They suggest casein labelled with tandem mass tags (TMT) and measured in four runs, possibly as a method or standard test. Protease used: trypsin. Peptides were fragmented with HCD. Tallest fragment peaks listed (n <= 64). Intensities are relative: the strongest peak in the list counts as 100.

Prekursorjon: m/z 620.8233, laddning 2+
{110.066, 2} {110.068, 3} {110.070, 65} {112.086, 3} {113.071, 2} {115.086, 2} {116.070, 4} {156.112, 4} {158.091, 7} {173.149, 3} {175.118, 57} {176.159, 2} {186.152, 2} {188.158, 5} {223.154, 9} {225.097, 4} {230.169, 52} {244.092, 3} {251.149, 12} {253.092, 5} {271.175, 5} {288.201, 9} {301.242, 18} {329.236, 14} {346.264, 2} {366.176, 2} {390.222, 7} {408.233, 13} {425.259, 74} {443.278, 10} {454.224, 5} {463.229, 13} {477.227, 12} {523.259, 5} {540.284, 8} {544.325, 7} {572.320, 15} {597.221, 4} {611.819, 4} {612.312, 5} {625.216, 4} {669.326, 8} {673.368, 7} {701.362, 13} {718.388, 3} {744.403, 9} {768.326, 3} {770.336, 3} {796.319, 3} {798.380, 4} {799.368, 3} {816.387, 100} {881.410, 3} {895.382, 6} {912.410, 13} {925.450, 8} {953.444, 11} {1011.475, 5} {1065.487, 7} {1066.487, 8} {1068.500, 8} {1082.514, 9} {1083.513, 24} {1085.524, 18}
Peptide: (tmt)-VNEEDHLR 99%
Elemental formula: C49[13C]4H86N15[15N]O18
Monoisotopic mass: 1239.6411 Da
Error: -7.3 ppm
Matched intensity: 77%
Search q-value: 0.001
Measured neutral mass: 1239.632 Da
Order not fixed by the main ion series: none
Annotated peaks: {"y1": 175.118, "y2": 288.201, "y3": 425.259, "y4": 540.284, "y5": 669.326, "y7": 912.410, "b1": 329.236, "b2": 443.278, "b3": 572.320, "b4": 701.362, "b5": 816.387, "b6": 953.444, "b6++": 477.227, "y1-NH3": 158.091, "y2-NH3": 271.175, "y3-NH3": 408.233, "y4-NH3": 523.259, "y7-NH3": 895.382, "b5-NH3": 799.368, "a1": 301.242, "a3": 544.325, "a4": 673.368, "a6": 925.450, "p-H2O++": 611.819, "p-NH3++": 612.312, "int. HL-CO": 223.154, "int. DH-CO": 225.097, "int. NE": 244.092, "int. HL": 251.149, "int. DH": 253.092, "int. DHL": 366.176, "imm. H": 110.070, "imm. R-NH3": 112.086, "intact tag": 230.169}